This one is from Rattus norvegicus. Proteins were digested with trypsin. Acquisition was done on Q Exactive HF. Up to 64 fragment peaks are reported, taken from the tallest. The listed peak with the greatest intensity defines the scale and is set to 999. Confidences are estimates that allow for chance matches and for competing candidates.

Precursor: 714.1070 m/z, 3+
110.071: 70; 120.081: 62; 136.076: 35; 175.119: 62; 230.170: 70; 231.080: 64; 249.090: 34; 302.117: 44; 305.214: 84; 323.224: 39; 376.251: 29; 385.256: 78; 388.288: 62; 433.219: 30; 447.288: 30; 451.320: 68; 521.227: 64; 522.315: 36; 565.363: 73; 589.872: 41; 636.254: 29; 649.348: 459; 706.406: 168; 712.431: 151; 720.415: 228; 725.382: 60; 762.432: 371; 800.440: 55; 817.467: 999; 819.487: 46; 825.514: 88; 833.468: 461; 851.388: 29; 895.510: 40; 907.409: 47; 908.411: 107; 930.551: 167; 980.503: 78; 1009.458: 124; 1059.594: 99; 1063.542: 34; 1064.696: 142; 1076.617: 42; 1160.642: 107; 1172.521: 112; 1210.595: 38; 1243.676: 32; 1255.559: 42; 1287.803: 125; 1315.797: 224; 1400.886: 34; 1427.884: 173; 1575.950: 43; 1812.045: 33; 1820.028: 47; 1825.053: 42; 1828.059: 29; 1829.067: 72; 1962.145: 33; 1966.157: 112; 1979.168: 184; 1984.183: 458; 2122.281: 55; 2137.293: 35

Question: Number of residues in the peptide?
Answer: Number of residues: 10.

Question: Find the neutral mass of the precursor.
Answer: With 1.00728 as the proton mass, (m/z − 1.00728) × 3 = 2139.299 Da.

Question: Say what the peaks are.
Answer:
b6 1315.797
y3 712.431
b4 1064.696
a6 1287.803
y6-NH3 1059.594
y4 825.514
cleaved tag 305.214
y2 565.363
imm(H) 110.071
y1 451.320
imm(F) 120.081
b8 1575.950
y6 1076.617
b5++ 589.872

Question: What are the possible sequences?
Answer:
  [+304.2071]-IK[+304.2071]VDNHLFNK[+304.2071] (prob. 0.99)
Probable second peptide in the scan: [+304.2071]-AASDIAM[+15.9949]TELPPTHPIR (3+, m/z 714.05): y1 175.119, y3 385.256, b2 447.288, y4 522.315, b4 649.348, y6 720.415, b5 762.432, y7 817.467, b6 833.468, y8 930.551, b7 980.503, y10 1160.642, b9 1210.595